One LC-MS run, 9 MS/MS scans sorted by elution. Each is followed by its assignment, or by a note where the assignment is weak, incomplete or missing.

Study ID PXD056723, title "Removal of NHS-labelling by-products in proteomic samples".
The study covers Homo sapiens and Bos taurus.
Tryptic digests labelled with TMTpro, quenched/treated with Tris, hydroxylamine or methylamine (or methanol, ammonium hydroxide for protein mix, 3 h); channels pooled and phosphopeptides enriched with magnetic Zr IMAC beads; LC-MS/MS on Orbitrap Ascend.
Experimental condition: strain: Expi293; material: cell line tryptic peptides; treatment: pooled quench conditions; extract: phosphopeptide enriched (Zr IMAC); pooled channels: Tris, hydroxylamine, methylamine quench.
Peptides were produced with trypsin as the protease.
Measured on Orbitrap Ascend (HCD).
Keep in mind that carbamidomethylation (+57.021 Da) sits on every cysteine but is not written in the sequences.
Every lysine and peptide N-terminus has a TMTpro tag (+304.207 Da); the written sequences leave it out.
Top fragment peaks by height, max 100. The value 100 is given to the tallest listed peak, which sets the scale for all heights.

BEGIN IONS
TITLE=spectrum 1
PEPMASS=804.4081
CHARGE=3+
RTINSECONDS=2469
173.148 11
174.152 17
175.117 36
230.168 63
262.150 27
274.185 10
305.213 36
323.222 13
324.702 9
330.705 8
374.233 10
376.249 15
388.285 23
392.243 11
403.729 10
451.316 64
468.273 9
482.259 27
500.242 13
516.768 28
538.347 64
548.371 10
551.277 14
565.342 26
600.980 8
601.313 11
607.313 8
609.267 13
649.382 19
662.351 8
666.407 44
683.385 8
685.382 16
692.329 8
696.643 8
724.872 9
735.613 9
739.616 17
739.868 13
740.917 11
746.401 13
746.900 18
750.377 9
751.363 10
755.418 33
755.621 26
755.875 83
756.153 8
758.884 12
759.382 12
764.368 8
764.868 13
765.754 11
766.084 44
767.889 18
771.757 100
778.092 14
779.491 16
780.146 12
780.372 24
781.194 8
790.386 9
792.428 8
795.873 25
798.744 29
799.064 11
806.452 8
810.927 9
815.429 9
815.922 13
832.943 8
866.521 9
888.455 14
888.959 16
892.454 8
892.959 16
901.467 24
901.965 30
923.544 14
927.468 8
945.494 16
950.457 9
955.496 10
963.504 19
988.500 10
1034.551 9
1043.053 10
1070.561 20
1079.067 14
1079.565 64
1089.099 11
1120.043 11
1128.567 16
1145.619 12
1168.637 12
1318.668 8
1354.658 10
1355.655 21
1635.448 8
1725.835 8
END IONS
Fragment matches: y1 at 451.316, y2 at 538.347, y3 at 666.407, y4 at 779.491, y5 at 866.521, y6 at 923.544, y9 at 1168.637, y11++ at 724.872, b3++ at 330.705, b6 at 963.504, b6++ at 482.259, y3-NH3 at 649.382, y3-H2O++ at 324.702, b6-H2O at 945.494, b7-H3PO4++ at 516.768, b8-H3PO4 at 1145.619, b10-H2O++ at 692.329, b13-H3PO4++ at 767.889, b15-H3PO4++ at 888.455, precursor-H3PO4+++ at 771.757, precursor-NH3+++ at 798.744, intact tag at 305.213, b15-H3PO4++ 13C at 888.959
First choice: RAQSTDS(+79.97)LGTSGSLQSK
Match confidence: very high
PTMs: phosphorylation on S7
Calculated monoisotopic mass: 2410.2350 Da
Intensity explained: 32%

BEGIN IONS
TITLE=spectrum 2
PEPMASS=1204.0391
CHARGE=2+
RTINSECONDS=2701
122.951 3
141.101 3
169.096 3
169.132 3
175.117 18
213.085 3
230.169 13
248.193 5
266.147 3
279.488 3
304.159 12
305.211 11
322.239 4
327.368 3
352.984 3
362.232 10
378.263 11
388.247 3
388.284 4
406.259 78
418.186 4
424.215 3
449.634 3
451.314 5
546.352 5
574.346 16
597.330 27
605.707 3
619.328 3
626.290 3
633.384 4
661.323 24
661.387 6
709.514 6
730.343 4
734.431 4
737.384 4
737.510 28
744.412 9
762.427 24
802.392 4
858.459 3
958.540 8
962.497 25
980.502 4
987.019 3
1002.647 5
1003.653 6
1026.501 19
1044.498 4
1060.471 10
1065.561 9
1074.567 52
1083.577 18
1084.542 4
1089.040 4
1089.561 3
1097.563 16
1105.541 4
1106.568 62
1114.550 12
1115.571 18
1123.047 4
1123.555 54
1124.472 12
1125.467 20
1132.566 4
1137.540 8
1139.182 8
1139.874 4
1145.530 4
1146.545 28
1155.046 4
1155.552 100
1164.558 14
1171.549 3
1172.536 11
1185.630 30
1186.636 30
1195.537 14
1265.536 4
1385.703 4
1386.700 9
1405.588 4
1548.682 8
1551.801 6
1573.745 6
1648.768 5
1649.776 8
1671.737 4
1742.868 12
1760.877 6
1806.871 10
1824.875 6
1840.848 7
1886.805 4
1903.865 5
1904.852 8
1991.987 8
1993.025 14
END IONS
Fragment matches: y1 at 175.117, y2 at 304.159, y5 at 661.323, y9 at 1124.472, b1 at 406.259, b3 at 574.346, b5 at 762.427, b7 at 958.540, y5-CH4SO at 597.330, y6-H3PO4 at 730.343, y9-H3PO4 at 1026.501, y9-CH4SO at 1060.471, b5-H2O at 744.412, b10-H3PO4 at 1185.630, b14-H3PO4 at 1648.768, a1 at 378.263, a3 at 546.352, a5 at 734.431, precursor-H3PO4++ at 1155.046, precursor-NH3++ at 1195.537, intact tag at 305.211, b10-H3PO4 13C at 1186.636, b14-H3PO4 13C at 1649.776
First choice: TPASTPVSGT(+79.97)PQAS(+79.97)PM(+15.99)IER
Match confidence: low
Other contenders: TPASTPVS(+79.97)GTPQAS(+79.97)PM(+15.99)IER [low]

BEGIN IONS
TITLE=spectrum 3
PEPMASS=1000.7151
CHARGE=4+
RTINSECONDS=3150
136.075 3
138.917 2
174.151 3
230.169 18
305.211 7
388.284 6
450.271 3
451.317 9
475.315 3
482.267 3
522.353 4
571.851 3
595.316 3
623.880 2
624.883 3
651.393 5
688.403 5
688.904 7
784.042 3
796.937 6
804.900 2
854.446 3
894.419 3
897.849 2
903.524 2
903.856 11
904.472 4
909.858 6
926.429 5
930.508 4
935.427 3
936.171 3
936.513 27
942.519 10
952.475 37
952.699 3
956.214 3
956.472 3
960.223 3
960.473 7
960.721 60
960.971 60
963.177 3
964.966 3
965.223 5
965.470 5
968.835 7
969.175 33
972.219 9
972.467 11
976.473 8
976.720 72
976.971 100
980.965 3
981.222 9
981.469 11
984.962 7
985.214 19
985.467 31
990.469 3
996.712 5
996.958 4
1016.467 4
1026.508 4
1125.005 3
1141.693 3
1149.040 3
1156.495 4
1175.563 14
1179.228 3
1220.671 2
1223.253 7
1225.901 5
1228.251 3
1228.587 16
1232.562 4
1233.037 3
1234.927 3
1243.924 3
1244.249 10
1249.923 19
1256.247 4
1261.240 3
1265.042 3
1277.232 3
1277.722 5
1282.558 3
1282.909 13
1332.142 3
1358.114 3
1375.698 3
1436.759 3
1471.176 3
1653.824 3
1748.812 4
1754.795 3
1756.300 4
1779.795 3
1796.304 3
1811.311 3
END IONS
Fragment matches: y1 at 451.317, y2 at 522.353, y3 at 651.393, y5++ at 623.880, y6++ at 688.403, y10++ at 904.472, y12++ at 1026.508, b2 at 475.315, b7++ at 482.267, b9++ at 595.316, imm Y at 136.075, intact tag at 305.211, y6++ 13C at 688.904
First choice: GLM(+15.99)AGGRPEGQY(+79.97)SEDEDTDTDEYKEAK
Match confidence: low
Other contenders: GLM(+15.99)AGGRPEGQYS(+79.97)EDEDTDTDEYKEAK [very low]

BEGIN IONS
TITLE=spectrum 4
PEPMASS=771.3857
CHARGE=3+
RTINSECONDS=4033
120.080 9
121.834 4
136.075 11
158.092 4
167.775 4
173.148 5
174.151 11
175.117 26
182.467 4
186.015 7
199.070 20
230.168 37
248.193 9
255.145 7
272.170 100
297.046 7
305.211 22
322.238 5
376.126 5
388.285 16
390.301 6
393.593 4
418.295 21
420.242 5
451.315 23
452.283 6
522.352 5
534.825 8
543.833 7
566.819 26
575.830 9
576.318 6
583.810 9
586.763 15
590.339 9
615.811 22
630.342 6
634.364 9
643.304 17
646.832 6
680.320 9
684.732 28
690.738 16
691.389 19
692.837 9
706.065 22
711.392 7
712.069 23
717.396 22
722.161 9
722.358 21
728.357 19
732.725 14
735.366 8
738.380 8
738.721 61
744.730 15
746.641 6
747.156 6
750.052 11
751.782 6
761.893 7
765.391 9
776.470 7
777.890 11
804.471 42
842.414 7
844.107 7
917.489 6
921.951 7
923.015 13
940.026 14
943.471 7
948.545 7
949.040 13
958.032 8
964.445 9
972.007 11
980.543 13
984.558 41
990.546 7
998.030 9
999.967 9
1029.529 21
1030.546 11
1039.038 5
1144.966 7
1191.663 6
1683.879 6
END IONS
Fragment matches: y1 at 175.117, y2 at 272.170, y7++ at 615.811, b1 at 418.295, b3 at 634.364, b4 at 691.389, b5 at 804.471, y1-NH3 at 158.092, y2-NH3 at 255.145, y7-H3PO4++ at 566.819, y7-CH4SO++ at 583.810, b7-H3PO4 at 984.558, b12-H3PO4++ at 972.007, a1 at 390.301, precursor-H3PO4+++ at 738.721, precursor-CH4SO+++ at 750.052, PT(+79.97)P internal at 376.126, intact tag at 305.211
First choice: ISEGLPT(+79.97)PTKM(+15.99)T(+79.97)PR
Match confidence: high
Other contenders: ISEGLPT(+79.97)PT(+79.97)KM(+15.99)TPR [very low]
PTMs: phosphorylation on T7, oxidation on M11 and phosphorylation on T12
Calculated monoisotopic mass: 2311.1545 Da
Intensity explained: 37%

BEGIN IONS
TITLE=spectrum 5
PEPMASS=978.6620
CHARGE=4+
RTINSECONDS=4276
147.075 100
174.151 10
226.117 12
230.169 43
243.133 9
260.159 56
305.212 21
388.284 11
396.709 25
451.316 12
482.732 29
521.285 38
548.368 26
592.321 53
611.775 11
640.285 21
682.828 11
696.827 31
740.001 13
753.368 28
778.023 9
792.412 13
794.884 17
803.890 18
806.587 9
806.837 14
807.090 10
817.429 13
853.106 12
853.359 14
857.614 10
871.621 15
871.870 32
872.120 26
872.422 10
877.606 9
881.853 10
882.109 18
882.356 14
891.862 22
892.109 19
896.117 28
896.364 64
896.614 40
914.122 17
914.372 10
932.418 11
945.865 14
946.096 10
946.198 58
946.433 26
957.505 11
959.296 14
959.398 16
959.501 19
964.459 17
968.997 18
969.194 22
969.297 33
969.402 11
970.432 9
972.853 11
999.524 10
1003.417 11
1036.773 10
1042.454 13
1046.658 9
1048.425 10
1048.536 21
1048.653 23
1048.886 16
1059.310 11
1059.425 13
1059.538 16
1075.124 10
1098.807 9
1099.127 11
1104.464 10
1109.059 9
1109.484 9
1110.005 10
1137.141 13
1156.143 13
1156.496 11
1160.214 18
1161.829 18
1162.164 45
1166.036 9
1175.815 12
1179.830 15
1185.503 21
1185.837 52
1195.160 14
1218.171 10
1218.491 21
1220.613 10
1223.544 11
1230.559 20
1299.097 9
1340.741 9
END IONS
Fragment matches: y1 at 147.075, y2 at 260.159, b4 at 792.412, b4++ at 396.709, b6 at 964.459, b6++ at 482.732, b8++ at 611.775, b9++ at 640.285, b10++ at 696.827, b11++ at 753.368, b12++ at 803.890, b13++ at 872.422, b17+++ at 740.001, b18++ at 1166.036, b19++ at 1230.559, b20++ at 1299.097, b24+++ at 1036.773, b25+++ at 1075.124, b27+++ at 1137.141, b30+++ at 1218.171, y2-NH3 at 243.133, b12-H2O++ at 794.884, intact tag at 305.212
First choice: TRDDGDEEGLLTHSEEELEHS(+79.97)QDTDADDGALQ
Match confidence: low
Other contenders: TRDDGDEEGLLTHSEEELEHSQDT(+79.97)DADDGALQ [very low]

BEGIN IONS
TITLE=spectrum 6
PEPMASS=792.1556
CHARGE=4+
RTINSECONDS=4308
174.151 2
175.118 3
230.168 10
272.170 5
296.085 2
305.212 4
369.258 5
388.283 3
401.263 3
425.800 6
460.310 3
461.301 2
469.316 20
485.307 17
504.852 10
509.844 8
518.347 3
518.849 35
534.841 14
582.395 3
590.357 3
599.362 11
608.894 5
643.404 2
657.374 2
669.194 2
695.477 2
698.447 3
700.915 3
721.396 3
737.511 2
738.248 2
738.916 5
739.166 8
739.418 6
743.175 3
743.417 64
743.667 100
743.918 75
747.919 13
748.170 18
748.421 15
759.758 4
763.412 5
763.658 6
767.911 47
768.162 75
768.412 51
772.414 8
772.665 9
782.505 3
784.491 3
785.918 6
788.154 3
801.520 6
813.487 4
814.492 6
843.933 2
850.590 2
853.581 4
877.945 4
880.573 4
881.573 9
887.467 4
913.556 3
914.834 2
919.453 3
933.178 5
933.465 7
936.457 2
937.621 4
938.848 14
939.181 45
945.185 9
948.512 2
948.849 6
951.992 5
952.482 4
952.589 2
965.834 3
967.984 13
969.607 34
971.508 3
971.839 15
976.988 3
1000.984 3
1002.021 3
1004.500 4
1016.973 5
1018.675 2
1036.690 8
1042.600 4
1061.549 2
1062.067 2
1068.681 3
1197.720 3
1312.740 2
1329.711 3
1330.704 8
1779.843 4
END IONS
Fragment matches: y1 at 175.118, y17+++ at 772.665, b1 at 737.511, b1++ at 369.258, b2 at 850.590, b2++ at 425.800, b3 at 937.621, b3++ at 469.316, b4 at 1036.690, b4++ at 518.849, b3-H2O++ at 460.310, b4-H2O at 1018.675, b4-H2O++ at 509.844, intact tag at 305.212
First choice: KLSVSENKES(+79.97)LTEDAS(+79.97)EAR
Match confidence: very low
Other contenders: KLSVSENKES(+79.97)LT(+79.97)EDASEAR [very low]; KLSVS(+79.97)ENKES(+79.97)LTEDASEAR [very low]; KLSVSENKESLT(+79.97)EDAS(+79.97)EAR [very low]

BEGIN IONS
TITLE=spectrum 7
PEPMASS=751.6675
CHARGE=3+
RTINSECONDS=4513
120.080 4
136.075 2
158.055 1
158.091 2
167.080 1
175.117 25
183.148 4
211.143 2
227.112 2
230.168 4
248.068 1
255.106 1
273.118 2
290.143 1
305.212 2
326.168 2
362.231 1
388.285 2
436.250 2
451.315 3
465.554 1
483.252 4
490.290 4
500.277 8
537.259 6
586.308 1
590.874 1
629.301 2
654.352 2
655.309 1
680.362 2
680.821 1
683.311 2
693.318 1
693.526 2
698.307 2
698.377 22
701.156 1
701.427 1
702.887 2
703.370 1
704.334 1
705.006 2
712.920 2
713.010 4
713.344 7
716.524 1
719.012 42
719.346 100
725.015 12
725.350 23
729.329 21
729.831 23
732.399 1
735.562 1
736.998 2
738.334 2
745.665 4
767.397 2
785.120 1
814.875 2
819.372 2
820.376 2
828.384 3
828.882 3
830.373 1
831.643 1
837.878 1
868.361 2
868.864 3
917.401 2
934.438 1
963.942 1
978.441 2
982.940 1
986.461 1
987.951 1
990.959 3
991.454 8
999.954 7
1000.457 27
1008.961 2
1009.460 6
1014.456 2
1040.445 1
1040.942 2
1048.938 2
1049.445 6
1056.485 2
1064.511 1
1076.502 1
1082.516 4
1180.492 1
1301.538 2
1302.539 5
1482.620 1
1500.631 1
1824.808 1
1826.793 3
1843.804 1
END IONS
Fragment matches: y1 at 175.117, y2 at 290.143, y4 at 500.277, y6 at 698.377, y10 at 1180.492, b1 at 436.250, b3 at 683.311, b4 at 830.373, b5 at 917.401, b6++ at 537.259, b8++ at 629.301, y1-NH3 at 158.091, y2-NH3 at 273.118, y4-NH3 at 483.252, y6-H2O at 680.362, y7-H3PO4 at 767.397, y10-H3PO4 at 1082.516, b6-NH3 at 1056.485, b10-H3PO4++ at 729.329, b12-H3PO4++ at 828.384, b12-H2O++ at 868.361, b12-NH3++ at 868.864, b15-H3PO4++ at 990.959, a3 at 655.309, precursor-H3PO4+++ at 719.012, precursor-H2O+++ at 745.665, PLD internal at 326.168, imm F at 120.080, intact tag at 305.212, precursor-H3PO4+++ 13C at 719.346, b10-H3PO4++ 13C at 729.831, b12-H3PO4++ 13C at 828.882
First choice: MSCFSRPSMS(+79.97)PTPLDR
Match confidence: very high
PTMs: phosphorylation on S10
Calculated monoisotopic mass: 2252.0114 Da
Intensity explained: 60%

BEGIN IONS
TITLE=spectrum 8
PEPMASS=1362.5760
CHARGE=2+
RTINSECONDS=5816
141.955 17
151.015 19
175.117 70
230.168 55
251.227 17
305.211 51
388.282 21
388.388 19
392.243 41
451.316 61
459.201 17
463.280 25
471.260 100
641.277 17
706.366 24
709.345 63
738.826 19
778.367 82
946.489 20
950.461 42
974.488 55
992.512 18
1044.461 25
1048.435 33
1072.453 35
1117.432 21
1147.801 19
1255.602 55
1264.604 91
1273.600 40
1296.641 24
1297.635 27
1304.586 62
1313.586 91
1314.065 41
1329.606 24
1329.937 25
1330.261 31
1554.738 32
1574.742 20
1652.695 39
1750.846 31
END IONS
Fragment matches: y1 at 175.117, y5 at 471.260, y10 at 1048.435, y16 at 1652.695, b1 at 392.243, b2 at 463.280, b4 at 709.345, b7 at 1072.453, y10-H3PO4 at 950.461, y16-H3PO4 at 1554.738, y18-H3PO4 at 1750.846, b5-H3PO4 at 778.367, b7-H3PO4 at 974.488, a7 at 1044.461, precursor-H3PO4++ at 1313.586, intact tag at 305.211
First choice: SAMDS(+79.97)PVPASMFAPEPSS(+79.97)PGAAR
Match confidence: moderate
Other contenders: SAMDS(+79.97)PVPASMFAPEPS(+79.97)SPGAAR [very low]

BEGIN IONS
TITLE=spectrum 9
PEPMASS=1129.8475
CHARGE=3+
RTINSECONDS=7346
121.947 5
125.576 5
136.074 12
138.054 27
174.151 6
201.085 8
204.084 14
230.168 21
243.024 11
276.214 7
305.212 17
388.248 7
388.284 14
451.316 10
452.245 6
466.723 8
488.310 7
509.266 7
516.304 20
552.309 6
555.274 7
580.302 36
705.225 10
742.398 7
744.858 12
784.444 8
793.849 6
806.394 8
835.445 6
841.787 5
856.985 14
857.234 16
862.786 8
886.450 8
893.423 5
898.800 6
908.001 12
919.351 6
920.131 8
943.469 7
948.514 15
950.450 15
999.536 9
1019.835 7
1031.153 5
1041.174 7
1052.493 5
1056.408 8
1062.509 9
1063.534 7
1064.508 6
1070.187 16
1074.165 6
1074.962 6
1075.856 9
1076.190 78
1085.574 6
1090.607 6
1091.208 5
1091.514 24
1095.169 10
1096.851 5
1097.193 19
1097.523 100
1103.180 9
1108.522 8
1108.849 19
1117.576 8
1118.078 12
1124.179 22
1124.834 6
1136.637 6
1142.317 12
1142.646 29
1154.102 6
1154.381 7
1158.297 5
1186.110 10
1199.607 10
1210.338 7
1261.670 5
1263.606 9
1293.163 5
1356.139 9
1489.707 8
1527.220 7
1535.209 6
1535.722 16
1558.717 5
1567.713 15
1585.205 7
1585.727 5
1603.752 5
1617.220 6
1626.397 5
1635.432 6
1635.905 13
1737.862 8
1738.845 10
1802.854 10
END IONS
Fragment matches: y10 at 1154.381, y11++ at 793.849, b1 at 452.245, b2 at 509.266, b3 at 580.302, b5 at 806.394, b6 at 893.423, b7 at 950.450, b8 at 1063.534, b10 at 1263.606, b15++ at 1117.576, b16++ at 1186.110, b18++ at 1293.163, y7-H3PO4 at 705.225, y9-H3PO4 at 919.351, y10-H3PO4 at 1056.408, y11-H3PO4++ at 744.858, y12-H3PO4 at 1603.752, b3-CH4SO at 516.304, b5-CH4SO at 742.398, b7-CH4SO at 886.450, b8-CH4SO at 999.536, b10-CH4SO at 1199.607, a3 at 552.309, precursor-H3PO4+++ at 1097.193, precursor-NH3+++ at 1124.179, PESGLA internal at 555.274, imm Y at 136.074, intact tag at 305.212, b15++ 13C at 1118.078
First choice: M(+15.99)GAPESGLAEYLFDKHTLGDS(+79.97)DNES
Match confidence: moderate
Other contenders: M(+15.99)GAPESGLAEYLFDKHTLGDSDNES(+79.97) [very low]